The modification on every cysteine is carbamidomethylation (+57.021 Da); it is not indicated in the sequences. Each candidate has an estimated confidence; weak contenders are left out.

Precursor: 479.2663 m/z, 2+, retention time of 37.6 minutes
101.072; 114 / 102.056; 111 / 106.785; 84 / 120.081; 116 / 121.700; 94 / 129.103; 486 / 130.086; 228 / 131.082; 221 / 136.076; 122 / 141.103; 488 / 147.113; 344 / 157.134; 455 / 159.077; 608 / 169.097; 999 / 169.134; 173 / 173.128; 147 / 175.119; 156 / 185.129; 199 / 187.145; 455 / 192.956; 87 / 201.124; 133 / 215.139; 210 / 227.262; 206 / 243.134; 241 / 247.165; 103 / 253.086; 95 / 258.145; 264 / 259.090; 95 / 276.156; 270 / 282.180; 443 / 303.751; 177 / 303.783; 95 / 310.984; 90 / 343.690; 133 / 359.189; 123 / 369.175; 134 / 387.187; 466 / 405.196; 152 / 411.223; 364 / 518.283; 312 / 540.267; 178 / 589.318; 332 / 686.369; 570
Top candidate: TGLPALEEK (99%)
Formula: C42H72N10O15; Cleavages seen: 7 of 8; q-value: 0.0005; Protein: Serpin 4 (Spn42Da, Q7K8Y5); Residues the ladder does not order: T1-G2
What each peak is: 159.077 = b2; 686.369 = y6; 129.103 = y1-18; 387.187 = y3-18; 282.180 = LPA internal; 411.223 = PALE internal; 147.113 = y1; 589.318 = y5; 518.283 = y4; 276.156 = y2; 258.145 = y2-18; 130.086 = y1-17; 131.082 = a2; 540.267 = PALEE internal; 405.196 = y3; 343.690 = y6^2+; 102.056 = immonium E

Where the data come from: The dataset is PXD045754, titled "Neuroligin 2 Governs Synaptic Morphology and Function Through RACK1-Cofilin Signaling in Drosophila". This sample is of Drosophila melanogaster origin. Sample details: extract: affinity pull-down. The protease used was trypsin. Instrument: Q Exactive, HCD.